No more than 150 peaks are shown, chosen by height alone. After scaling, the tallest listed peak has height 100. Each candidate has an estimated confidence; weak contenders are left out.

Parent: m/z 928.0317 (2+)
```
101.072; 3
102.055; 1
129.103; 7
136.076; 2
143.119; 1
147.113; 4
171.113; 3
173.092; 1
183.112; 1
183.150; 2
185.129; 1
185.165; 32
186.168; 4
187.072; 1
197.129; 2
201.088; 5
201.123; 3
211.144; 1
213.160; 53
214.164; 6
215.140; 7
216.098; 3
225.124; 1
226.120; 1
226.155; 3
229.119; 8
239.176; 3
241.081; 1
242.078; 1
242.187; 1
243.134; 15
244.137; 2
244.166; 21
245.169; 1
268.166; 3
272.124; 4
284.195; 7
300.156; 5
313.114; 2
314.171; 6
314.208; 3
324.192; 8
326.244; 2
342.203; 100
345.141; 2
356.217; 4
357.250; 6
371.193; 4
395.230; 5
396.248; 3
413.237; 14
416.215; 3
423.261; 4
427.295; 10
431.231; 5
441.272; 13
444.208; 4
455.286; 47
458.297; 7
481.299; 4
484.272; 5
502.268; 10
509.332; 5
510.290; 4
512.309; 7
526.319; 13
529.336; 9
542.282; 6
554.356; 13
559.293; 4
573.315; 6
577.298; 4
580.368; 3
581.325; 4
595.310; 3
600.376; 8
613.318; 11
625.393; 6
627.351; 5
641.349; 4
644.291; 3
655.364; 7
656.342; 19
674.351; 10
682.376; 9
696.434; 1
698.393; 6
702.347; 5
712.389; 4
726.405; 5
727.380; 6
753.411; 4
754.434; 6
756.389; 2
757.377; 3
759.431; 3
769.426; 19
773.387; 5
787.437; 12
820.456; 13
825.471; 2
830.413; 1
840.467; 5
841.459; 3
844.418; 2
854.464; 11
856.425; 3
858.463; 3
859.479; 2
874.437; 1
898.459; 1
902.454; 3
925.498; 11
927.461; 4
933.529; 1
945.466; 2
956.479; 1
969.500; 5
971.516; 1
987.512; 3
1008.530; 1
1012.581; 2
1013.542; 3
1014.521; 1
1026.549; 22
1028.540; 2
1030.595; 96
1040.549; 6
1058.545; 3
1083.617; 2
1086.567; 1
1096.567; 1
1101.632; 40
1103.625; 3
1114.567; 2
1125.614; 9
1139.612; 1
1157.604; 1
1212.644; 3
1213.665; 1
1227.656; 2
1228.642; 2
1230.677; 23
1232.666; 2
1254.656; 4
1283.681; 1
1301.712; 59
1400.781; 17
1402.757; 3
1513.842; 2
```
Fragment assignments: 147.11 -> y1 +K, 244.17 -> y2 +P, 357.25 -> y3 +L, 458.30 -> y4 +T, 529.34 -> y5 +A, 600.38 -> y6 +A, 820.46 -> y8 +GY, 1030.60 -> y10 +PI, 1101.63 -> y11 +A, 1230.68 -> y12 +E, 1301.71 -> y13 +A, 1400.78 -> y14 +V, 213.16 -> b2 +LV, 342.20 -> b3 +E, 455.29 -> b4 +L, 554.36 -> b5 +V, 625.39 -> b6 +A, 754.43 -> b7 +E, 825.47 -> b8 +A, 129.10 -> y1-H2O, 226.16 -> y2-H2O, 441.27 -> y4-NH3, 512.31 -> y5-NH3, 1012.58 -> y10-H2O, 1083.62 -> y11-H2O, 324.19 -> b3-H2O, 185.17 -> a2, 314.21 -> a3, 427.30 -> a4, 143.12 -> internal VA-CO, 171.11 -> internal VA, 173.09 -> internal AT, 183.15 -> internal PI-CO, 197.13 -> internal TL-H2O, 201.09 -> internal AE, 201.12 -> internal VE-CO, 211.14 -> internal PI, 215.14 -> internal TL, 225.12 -> internal EL-H2O, 229.12 -> internal VE, 243.13 -> internal EL, 268.17 -> internal PIG, 272.12 -> internal AEA, 284.20 -> internal LVA, 300.16 -> internal VAE, 371.19 -> internal VAEA, 413.24 -> internal ELVA, 431.23 -> internal PIGY, 502.27 -> internal PIGYA, 102.06 -> imm(E), 136.08 -> imm(Y), 186.17 -> a2 isotope, 214.16 -> b2 isotope, 244.14 -> internal EL isotope, 245.17 -> y2 isotope
Best hit: LVELVAEAPIGYAATLPK
How sure: secure
Elemental formula: C87H143N19O25
Calculated monoisotopic mass: 1854.0503 Da
Bond coverage: 14 of 17
Protein's organism: Trypanosoma brucei
Order not fixed by the main ion series: L1-V2, P9-I10, G11-Y12

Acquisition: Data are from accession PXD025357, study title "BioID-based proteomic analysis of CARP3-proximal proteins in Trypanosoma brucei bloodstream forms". The origin of the sample is Trypanosoma brucei. The study asks which proteins lie close to the flagellar tip protein CARP3, which is needed for social motility and tsetse fly salivary gland colonization in Trypanosoma brucei. The sample: material: cells; time: bloodstream form. Peptides were produced with trypsin as the protease. The experiment used Q Exactive as its mass spectrometer. The software merged each recognised isotope cluster into one peak at charge 1.